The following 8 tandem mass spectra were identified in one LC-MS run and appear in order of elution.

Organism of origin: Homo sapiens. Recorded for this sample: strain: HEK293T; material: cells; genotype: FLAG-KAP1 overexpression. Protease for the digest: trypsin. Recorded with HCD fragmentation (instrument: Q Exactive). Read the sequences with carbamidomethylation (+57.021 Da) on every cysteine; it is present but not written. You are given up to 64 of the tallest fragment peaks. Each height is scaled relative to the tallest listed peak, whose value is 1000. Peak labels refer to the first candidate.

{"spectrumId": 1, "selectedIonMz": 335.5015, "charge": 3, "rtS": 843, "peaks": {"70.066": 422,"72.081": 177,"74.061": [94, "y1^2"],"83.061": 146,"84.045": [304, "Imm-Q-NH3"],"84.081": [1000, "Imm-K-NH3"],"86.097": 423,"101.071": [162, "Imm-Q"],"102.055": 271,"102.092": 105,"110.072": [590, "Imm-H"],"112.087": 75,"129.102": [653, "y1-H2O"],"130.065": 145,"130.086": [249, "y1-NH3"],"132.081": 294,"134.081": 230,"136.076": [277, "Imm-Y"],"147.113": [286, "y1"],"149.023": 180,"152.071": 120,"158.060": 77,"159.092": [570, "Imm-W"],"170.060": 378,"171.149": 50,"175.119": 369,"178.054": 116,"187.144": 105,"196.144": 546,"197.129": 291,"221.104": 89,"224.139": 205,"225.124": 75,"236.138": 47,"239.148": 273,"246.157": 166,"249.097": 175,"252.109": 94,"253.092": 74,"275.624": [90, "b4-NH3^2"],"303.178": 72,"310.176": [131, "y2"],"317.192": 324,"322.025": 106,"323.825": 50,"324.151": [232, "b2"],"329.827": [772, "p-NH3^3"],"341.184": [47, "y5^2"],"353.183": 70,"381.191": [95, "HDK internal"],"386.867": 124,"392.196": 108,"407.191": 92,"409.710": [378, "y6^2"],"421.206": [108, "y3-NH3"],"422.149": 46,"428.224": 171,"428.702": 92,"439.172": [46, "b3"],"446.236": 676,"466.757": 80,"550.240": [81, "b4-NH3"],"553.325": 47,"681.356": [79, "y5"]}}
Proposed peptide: WHDKQYK
Probability correct: 99%

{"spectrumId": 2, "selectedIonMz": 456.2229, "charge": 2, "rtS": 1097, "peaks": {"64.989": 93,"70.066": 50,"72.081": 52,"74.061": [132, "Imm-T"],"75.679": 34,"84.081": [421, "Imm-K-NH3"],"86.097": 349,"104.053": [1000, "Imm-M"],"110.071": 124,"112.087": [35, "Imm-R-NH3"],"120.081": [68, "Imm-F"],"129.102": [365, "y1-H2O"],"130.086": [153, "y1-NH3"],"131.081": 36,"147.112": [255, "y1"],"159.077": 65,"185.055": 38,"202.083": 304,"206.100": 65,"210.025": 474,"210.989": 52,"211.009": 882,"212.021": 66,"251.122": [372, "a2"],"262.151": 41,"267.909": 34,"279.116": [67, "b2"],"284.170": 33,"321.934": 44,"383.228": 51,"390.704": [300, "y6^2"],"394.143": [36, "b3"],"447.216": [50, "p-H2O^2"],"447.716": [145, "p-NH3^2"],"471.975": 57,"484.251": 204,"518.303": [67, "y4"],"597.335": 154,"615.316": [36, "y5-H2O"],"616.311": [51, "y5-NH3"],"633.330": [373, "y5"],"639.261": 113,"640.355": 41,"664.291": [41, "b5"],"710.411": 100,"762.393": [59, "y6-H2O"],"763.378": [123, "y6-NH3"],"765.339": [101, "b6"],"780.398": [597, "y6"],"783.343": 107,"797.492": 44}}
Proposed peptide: MFDRNTK
Probability correct: 99%

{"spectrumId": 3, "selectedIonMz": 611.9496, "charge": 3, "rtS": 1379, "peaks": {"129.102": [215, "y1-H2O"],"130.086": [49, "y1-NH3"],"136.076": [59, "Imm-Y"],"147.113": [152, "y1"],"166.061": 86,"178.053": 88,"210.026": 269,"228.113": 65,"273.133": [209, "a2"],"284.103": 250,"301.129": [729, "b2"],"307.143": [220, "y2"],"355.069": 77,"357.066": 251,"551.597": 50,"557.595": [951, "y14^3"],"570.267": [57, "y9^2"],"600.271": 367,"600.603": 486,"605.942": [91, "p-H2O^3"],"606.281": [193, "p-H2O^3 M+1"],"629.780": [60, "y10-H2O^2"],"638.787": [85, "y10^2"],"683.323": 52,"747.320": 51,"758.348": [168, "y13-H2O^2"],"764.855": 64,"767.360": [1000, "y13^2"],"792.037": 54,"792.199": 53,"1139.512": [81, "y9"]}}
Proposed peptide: YHGSIHTGERPYECK
Probability correct: 90%

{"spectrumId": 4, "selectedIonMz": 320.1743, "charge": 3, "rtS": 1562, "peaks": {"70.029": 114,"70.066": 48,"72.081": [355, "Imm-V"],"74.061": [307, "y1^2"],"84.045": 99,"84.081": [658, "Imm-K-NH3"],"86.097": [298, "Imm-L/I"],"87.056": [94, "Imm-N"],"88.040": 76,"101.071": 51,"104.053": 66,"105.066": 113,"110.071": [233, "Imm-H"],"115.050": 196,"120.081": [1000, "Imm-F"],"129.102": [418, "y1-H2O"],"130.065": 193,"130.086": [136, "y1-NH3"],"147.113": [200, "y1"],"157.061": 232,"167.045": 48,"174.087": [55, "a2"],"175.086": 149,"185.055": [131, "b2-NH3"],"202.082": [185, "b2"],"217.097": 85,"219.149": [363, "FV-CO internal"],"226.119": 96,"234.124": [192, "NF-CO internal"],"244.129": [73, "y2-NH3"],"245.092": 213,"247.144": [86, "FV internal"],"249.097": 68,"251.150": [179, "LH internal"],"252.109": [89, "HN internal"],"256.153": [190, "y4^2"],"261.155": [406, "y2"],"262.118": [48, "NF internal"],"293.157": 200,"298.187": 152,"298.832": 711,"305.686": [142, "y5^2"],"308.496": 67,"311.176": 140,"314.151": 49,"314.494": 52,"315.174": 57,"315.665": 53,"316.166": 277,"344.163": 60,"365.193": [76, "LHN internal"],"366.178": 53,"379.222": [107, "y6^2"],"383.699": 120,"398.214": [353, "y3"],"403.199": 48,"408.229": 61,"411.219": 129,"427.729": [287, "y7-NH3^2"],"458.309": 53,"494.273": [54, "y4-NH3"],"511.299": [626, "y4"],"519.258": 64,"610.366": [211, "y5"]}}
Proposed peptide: SNFVLHNK
Probability correct: 99%

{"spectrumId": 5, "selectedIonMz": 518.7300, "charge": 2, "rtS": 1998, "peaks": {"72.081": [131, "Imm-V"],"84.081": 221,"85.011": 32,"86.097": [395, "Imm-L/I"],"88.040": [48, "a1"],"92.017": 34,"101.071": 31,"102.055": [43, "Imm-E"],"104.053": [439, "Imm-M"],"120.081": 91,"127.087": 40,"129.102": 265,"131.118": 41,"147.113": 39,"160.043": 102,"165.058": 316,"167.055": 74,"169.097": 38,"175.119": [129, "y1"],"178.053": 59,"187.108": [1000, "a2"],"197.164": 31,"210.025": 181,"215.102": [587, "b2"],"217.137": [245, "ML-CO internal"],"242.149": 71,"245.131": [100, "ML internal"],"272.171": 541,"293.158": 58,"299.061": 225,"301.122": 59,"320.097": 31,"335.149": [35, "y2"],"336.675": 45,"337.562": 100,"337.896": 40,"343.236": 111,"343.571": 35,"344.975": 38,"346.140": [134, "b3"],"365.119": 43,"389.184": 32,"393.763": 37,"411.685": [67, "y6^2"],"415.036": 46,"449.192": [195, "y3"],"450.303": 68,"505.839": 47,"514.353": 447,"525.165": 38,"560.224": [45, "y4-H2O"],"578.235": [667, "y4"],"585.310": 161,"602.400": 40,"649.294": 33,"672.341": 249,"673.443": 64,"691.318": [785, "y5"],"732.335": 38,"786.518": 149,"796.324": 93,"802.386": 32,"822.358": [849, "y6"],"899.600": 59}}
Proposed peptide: DVMLENCR
Probability correct: 99%

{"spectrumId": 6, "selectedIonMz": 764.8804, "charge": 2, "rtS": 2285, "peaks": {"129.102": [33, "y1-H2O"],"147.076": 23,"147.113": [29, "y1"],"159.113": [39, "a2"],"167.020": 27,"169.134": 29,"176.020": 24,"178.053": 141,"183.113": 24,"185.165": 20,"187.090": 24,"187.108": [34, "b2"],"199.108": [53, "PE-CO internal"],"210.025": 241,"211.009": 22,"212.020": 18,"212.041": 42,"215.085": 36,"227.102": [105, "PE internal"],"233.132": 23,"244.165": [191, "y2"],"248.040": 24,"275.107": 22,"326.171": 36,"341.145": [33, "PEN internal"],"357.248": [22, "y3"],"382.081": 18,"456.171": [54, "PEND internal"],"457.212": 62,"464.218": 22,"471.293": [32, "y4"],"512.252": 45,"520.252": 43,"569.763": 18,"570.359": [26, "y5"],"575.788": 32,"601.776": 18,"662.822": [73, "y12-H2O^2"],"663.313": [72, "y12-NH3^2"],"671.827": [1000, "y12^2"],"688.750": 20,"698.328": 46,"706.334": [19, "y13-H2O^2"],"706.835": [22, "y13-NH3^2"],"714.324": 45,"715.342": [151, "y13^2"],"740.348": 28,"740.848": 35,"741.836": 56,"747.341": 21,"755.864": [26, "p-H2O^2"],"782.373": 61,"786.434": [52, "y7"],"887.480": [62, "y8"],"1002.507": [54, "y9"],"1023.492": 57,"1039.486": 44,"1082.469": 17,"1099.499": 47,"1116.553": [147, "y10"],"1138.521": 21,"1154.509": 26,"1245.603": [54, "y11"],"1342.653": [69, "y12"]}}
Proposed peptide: VSPENDTSEVNLPK
Probability correct: 99%

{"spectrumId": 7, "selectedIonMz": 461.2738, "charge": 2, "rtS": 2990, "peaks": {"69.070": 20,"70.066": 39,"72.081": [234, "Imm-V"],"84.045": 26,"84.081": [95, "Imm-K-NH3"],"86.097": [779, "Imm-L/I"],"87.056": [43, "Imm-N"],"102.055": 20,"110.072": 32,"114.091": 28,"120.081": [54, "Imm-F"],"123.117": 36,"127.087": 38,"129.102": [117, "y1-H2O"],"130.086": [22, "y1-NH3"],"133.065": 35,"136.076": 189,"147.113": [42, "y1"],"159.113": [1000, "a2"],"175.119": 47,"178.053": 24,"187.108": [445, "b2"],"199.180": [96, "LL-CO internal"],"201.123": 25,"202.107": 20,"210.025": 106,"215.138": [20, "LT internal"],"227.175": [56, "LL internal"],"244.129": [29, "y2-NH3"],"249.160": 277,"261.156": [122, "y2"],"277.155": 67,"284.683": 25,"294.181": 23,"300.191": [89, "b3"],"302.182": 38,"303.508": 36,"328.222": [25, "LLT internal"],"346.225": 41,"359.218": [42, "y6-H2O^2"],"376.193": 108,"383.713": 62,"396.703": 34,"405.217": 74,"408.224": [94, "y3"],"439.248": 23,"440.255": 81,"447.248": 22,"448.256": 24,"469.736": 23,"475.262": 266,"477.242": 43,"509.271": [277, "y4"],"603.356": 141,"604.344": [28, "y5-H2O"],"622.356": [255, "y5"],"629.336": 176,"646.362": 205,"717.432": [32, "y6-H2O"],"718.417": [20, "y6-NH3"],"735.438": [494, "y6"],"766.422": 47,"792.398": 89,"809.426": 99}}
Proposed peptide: SVLLTFNK
Probability correct: 99%

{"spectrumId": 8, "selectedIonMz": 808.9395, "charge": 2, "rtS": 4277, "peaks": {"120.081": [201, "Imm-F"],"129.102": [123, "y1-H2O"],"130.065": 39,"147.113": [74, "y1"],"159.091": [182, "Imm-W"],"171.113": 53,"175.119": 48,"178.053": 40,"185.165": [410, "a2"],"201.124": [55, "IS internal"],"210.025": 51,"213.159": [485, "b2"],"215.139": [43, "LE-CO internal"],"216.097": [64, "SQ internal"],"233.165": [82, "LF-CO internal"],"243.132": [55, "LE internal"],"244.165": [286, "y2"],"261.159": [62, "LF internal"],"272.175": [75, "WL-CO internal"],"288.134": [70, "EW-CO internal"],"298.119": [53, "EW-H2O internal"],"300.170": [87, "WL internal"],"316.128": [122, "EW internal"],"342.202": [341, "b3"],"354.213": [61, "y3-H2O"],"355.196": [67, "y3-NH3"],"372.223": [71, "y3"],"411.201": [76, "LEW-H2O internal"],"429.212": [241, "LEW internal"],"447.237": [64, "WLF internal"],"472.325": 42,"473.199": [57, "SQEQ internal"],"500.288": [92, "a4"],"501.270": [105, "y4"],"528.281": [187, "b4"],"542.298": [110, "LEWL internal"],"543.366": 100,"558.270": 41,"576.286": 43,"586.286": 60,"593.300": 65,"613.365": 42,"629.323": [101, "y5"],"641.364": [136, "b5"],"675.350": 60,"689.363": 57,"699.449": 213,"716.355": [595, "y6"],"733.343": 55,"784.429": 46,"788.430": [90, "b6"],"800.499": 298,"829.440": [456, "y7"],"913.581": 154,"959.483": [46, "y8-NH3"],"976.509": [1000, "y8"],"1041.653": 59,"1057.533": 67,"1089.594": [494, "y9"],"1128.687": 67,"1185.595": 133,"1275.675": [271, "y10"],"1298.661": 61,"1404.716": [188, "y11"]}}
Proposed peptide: VLEWLFISQEQPK
Probability correct: 99%